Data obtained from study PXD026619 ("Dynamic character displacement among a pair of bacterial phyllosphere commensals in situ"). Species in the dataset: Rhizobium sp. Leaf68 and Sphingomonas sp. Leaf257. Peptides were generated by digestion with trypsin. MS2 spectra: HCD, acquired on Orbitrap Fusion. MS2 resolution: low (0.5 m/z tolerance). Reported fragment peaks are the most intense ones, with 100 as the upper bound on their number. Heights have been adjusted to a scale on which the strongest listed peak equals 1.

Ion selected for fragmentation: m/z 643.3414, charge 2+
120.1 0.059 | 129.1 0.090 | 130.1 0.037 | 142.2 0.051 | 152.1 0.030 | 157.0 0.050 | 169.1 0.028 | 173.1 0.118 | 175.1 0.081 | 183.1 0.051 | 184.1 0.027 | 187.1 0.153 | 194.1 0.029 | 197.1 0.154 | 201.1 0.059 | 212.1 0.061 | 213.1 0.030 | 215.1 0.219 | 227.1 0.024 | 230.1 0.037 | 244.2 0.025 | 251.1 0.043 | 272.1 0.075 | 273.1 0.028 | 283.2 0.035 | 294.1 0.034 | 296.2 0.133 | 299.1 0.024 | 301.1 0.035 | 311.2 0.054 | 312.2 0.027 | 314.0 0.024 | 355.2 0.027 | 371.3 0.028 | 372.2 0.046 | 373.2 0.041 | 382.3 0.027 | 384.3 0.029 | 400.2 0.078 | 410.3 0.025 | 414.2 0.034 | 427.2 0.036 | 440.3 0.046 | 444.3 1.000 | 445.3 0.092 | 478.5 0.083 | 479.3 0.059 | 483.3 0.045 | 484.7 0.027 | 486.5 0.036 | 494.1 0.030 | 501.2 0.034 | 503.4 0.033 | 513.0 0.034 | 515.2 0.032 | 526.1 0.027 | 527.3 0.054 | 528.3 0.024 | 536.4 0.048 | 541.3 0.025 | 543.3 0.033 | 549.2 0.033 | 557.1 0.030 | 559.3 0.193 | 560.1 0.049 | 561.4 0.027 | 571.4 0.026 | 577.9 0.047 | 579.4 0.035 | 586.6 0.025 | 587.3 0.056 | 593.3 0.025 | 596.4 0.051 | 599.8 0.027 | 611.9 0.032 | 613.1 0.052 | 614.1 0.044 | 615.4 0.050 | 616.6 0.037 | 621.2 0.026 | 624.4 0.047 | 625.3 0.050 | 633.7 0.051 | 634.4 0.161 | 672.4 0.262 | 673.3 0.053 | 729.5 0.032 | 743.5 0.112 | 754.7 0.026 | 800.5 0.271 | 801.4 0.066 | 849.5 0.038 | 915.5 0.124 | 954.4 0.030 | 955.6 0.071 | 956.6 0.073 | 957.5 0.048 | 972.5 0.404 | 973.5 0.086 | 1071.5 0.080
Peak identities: 175.1 (y_1), 187.1 (a_2), 197.1 (b_2-H2O), 215.1 (b_2), 296.2 (b_3-H2O), 371.3 (b_4), 427.2 (y_4-NH3), 444.3 (y_4), 445.3 (y_4 M+1), 541.3 (y_5-H2O), 543.3 (b_6), 559.3 (y_5), 560.1 (y_5 M+1), 596.4 (b_7-H2O), 634.4 (prec-H2O(2+)), 672.4 (y_6), 673.3 (y_6 M+1), 743.5 (y_7), 800.5 (y_8), 801.4 (y_8 M+1), 915.5 (y_9), 954.4 (y_10-H2O), 972.5 (y_10), 973.5 (y_10 M+1), 1071.5 (y_11)
Best match: LTVGDGAIDPATR
Probability correct: 99%
Lower-ranked matches: none found
Elemental formula: C54H92N16O20; Calculated mass: 1284.6674 Da; Precursor error: +0.7 ppm; Backbone bonds with an ion: 9 of 12; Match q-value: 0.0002; From protein: Protein-disulfide reductase DsbD family protein (N4G62_14935, A0ABU5LTS4); Protein positions: 151-163; Residues the ladder does not order: L1-T2, P10-T12